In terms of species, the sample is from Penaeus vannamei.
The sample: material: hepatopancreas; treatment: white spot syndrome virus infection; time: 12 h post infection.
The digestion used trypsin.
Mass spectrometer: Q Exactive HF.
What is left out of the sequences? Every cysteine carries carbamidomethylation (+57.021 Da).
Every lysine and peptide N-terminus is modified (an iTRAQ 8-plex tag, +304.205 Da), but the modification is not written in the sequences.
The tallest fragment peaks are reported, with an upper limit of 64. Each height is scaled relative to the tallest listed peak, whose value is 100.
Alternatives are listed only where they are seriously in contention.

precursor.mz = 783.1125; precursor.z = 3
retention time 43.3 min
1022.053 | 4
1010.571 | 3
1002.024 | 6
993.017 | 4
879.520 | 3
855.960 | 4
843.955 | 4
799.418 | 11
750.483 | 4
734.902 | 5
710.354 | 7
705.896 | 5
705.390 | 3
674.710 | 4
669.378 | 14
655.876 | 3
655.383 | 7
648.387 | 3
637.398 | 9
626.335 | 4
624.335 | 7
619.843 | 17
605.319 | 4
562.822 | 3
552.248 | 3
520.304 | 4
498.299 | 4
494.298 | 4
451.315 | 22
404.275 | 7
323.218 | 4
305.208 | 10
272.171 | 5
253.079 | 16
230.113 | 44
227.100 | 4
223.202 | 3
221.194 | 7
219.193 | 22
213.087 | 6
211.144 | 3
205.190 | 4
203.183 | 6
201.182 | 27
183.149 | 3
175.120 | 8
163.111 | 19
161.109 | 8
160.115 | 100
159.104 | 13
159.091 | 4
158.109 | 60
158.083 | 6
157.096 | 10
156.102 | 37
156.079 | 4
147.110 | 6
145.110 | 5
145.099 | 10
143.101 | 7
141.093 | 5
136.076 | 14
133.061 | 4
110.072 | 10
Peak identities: y(1) +K at 451.315, y(2) +W at 637.398, y(3) +L at 750.483, y(4) +E at 879.520, y(5) +M at 1010.571, b(3) 2+ +KEE at 498.299, b(4) 2+ +E at 562.822, b(5) 2+ +N at 619.843, b(6) 2+ +V at 669.378, b(7) 2+ +M at 734.902, b(8) 2+ +E at 799.418, b(9) 2+ +L at 855.960, Imm-W at 159.091
Assignment: KEEENVMELWK (near certain, 99%)
Modifications: only the fixed ones
Elemental formula: C84[13C]21H171N24[15N]3O30S
Explained intensity: 15%
Bond coverage: 8 of 10
Protein match: Isoleucine--tRNA ligase, cytoplasmic (C7M84_018898, A0A3R7NPF7)
Residues: 104-114
Protein's organism: Penaeus vannamei
Termini: one end was not made by the enzyme
Order taken from the database: K1-E3